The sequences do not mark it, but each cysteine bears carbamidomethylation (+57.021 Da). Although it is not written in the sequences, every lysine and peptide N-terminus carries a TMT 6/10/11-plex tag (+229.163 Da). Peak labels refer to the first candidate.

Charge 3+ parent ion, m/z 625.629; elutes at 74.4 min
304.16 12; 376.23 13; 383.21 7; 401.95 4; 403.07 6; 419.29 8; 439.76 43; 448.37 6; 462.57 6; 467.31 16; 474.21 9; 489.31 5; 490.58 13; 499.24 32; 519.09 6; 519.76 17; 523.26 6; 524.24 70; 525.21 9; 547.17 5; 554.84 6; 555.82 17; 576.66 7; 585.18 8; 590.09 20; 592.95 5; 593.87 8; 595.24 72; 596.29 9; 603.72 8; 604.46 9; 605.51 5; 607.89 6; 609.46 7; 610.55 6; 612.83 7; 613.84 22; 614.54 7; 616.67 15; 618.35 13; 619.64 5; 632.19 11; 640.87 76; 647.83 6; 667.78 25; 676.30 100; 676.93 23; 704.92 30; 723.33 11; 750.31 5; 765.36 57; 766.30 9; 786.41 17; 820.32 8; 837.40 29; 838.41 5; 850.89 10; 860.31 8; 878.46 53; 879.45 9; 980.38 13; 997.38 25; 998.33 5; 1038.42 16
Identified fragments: y2 = 304.16; y3 = 467.31; y4 = 524.24; y5 = 595.24; y6 = 723.33; y7 = 837.40; y7^2 = 419.29; y8 = 997.38; y8^2 = 499.24; y9^2 = 555.82; b2 = 489.31; b3 = 618.35; b4 = 765.36; b5 = 878.46; b5^2 = 439.76; b6 = 1038.42; b6^2 = 519.76; b8^2 = 640.87; b9^2 = 676.30; b10^2 = 704.92; b11^2 = 786.41; b12^2 = 850.89; y7-17 = 820.32; y8-17 = 980.38; y12-18^2 = 750.31; y4 iso1 = 525.21; y5 iso1 = 596.29; b4 iso1 = 766.30; y7 iso1 = 838.41; b5 iso1 = 879.45; y8 iso1 = 998.33
Possible identities:
#1 QMEFLCNQAGYER | high
Theoretical neutral mass: 1873.8654 Da; Bond coverage: 11 of 12; Species: Homo sapiens; Observed mass: 1873.865 Da; Order not shown by the fragments: Q1-M2

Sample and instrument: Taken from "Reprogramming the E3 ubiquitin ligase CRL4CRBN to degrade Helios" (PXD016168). This sample is of Homo sapiens origin. The sample: run type: fraction series; strain: Jurkat; material: cells; health: T-cell acute lymphoblastic leukemia cell line; time: 4 hours; tmt channels: vehicle (DMSO) x3, ALV1 1 µM, ALV2 1 µM; fraction: 6. Cleavage enzyme: trypsin. The spectra come from Orbitrap Fusion Lumos, and fragmentation was by CID. Fragment tolerance: 0.5 m/z.